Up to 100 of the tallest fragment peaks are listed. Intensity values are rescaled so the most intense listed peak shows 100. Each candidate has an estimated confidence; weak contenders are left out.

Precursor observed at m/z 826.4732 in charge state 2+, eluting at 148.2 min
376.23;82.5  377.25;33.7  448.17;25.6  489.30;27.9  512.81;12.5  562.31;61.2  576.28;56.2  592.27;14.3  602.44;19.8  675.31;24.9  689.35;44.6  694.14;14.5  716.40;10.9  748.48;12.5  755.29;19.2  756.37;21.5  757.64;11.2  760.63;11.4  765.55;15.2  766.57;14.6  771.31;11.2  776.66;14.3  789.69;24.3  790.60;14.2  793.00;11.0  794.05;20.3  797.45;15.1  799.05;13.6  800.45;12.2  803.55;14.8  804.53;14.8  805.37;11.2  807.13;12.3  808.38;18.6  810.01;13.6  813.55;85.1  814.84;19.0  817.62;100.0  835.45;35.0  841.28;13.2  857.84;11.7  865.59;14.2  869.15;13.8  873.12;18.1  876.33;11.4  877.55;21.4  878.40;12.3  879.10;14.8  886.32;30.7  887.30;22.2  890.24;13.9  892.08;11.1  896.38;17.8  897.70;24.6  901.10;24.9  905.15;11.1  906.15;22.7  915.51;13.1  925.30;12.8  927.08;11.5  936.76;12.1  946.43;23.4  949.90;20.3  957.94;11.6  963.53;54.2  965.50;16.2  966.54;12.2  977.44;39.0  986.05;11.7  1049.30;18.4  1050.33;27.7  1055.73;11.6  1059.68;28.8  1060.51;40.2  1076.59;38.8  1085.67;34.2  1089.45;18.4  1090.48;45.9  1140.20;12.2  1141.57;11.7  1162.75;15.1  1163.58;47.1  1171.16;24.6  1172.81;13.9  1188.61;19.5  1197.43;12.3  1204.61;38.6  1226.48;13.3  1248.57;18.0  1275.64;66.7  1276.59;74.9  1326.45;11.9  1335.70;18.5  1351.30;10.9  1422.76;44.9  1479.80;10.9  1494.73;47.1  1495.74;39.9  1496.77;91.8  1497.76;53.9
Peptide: [+229.1629]-FAQLQC[+57.0215]LWK[+229.1629]
How sure: 99%
Elemental formula: C72[13C]8H124N16[15N]2O17S; Precursor error: -0.2 ppm; Share of listed intensity explained: 33%; Bond coverage: 8 of 8; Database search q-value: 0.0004; Protein match: Solute carrier family 66 member 3 (SLC66A3, Q8N755); Position in protein: 130-138; Precursor neutral mass: 1650.932 Da; Residues whose order the peaks leave open: none
Fragment annotation: y1 (376.23), b2 (448.17), y2 (562.31), b3 (576.28), y3 (675.31), b4 (689.35), b5-NH3 (800.45), prec-H2O++ (817.62), y4 (835.45), y5-NH3 (946.43), y5 (963.53), b6 (977.44), y6 (1076.59), b7 (1090.48), y7 (1204.61), y8 (1275.64), b8 (1276.59)

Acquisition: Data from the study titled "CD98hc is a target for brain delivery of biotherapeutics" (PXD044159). The origin of the sample is Homo sapiens. Proteins were subjected to digestion with trypsin. The fragmentation method was CID, and the measurements were made on Orbitrap Fusion. The fragment scans are low resolution (about ±0.5 m/z).